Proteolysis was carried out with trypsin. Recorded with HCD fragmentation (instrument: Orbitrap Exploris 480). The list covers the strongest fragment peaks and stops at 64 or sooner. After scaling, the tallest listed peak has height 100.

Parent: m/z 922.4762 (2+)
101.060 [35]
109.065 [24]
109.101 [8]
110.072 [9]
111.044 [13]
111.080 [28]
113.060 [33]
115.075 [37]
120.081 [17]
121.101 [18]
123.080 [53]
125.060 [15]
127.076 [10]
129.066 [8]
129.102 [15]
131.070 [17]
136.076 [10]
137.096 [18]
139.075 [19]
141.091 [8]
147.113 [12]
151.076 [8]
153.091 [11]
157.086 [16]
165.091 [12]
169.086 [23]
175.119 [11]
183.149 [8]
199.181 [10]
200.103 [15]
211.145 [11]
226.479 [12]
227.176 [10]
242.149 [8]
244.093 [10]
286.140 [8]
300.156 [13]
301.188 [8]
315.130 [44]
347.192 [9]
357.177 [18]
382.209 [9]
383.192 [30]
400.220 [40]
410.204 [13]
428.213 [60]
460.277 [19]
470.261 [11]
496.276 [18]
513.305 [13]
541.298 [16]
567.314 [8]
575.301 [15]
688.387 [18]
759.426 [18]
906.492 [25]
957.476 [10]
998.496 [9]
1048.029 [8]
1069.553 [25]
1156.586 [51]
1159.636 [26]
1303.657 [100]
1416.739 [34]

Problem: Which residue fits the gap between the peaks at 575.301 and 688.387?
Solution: The peaks are 113.086 apart, matching leucine or isoleucine (L/I) with residue mass 113.084.

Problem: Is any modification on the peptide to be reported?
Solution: No, there is none to report.

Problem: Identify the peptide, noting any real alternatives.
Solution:
- AGADLIFSYFALDLAEK (confidence 99%)

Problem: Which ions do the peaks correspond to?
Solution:
120.081,imm. F
129.066,b2+
129.102,y1-H2O+
136.076,imm. Y
147.113,y1+
199.181,int. LI-CO
200.103,b3+
227.176,int. LI
244.093,int. GAD
300.156,int. ADL
315.130,b4+
347.192,y3+
357.177,int. GADL
400.220,a5+
410.204,b5-H2O+
428.213,b5+
460.277,y4+
513.305,a6+
541.298,b6+
575.301,y5+
688.387,y6+
759.426,y7+
906.492,y8+
1069.553,y9+
1303.657,y11+
1416.739,y12+